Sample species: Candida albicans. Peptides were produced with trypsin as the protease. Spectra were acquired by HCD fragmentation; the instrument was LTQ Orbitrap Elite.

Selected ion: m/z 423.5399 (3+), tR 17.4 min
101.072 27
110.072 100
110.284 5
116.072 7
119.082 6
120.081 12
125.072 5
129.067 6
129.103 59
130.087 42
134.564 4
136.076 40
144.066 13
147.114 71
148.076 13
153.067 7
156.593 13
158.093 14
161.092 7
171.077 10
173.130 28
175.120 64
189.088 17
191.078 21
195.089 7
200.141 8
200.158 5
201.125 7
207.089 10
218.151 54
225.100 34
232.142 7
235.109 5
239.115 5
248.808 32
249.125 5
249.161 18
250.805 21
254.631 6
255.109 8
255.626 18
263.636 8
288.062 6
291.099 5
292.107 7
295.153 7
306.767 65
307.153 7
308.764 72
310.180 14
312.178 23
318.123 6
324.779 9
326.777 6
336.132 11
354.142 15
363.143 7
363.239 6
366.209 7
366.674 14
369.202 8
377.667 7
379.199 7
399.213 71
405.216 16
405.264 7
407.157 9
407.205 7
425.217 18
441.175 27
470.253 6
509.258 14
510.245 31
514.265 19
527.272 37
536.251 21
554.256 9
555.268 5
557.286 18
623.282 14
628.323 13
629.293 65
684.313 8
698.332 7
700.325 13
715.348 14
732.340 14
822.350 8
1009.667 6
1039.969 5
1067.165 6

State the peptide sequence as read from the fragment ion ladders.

The precursor's neutral mass is 1267.598 Da, given m/z 423.5399 and charge 3+.

Reading from the C-terminal end, the y series starts at water plus a proton (19.018):
y1 175.120: +156.102 = R
y2 312.178: +137.058 = H
y3 399.213: +87.035 = S
y4 527.272: +128.059 = Q
y5 628.323: +101.051 = T
y6 715.348: +87.025 = S
Last y ion to whole peptide (MH+): 553.26 = a gap (residues unknown)

The b series is read from the N-terminus and starts from a proton (1.007):
b? 354.142: +353.135 = a gap (residues unknown)
b? 441.175: +87.033 = S
b? 554.256: +113.081 = L/I

So far the sequence reads [353.135 Da]SLSTQSHR, with masses in place of the unread parts. Each L may be isoleucine.

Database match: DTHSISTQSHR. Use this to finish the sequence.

353.135: DTH, 353.134 by calculation
Whole peptide: calculated 1267.591 Da, measured 1267.598.

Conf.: 0.99
Ion assignments: Q immonium at 101.072, H immonium at 110.072, y2-NH3 2+ at 148.076, y2 2+ at 156.593, y1-NH3 at 158.093, y1 at 175.120, a2 at 189.088, y4-NH3 2+ at 255.626, y2-NH3 at 295.153, y2 at 312.178, b3-H2O at 336.132, b3 at 354.142, y3 at 399.213, int HSIS at 425.217, b4 at 441.175, y4-H2O at 509.258, y4-NH3 at 510.245, y4 at 527.272, b5-H2O at 536.251, b5 at 554.256, b6-H2O at 623.282, y5 at 628.323, y6-NH3 at 698.332, y6 at 715.348